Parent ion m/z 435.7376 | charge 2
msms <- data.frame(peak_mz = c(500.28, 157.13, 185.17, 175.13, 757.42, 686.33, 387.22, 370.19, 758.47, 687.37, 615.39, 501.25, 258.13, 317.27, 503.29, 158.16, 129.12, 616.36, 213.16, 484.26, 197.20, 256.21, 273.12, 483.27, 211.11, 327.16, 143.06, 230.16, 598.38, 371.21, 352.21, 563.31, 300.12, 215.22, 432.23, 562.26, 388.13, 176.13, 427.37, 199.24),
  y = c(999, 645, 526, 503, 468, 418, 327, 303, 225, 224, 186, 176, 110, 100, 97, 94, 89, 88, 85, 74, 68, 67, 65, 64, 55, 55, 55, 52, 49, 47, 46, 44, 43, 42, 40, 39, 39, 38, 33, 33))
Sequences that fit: {"IAADLPDR": "confident, 99%"}
Matched intensity: 82%; Cleavages seen: 6 of 7; From protein: Phenylalanine--tRNA ligase beta subunit (pheT, I7G3K9); Taxon: Mycolicibacterium smegmatis
Assignments: 157.13 = a2 or y1-H2O | 175.13 = y1 | 185.17 = b2 | 256.21 = b3 | 273.12 = y2-NH3 | 370.19 = y3-NH3 or y7-H2O++ | 371.21 = b4 | 387.22 = y3 | 388.13 = y3 isotope | 483.27 = y4-NH3 | 484.26 = b5 | 500.28 = y4 | 501.25 = y4 isotope | 563.31 = b6-H2O | 598.38 = y5-NH3 | 615.39 = y5 | 616.36 = y5 isotope | 686.33 = y6 | 687.37 = y6 isotope | 757.42 = y7 | 758.47 = y7 isotope

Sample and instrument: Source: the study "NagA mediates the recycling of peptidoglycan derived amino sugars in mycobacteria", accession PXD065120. The sample material stems from Mycolicibacterium smegmatis. The sample: material: whole cells; medium: Middlebrook 7H9; time: mid-exponential phase (OD600 0.8); genotype: nagA deletion mutant. Digestion of the proteins employed trypsin. Spectra from Orbitrap Fusion. Fragments were measured at unit resolution, so match them within 0.5 m/z.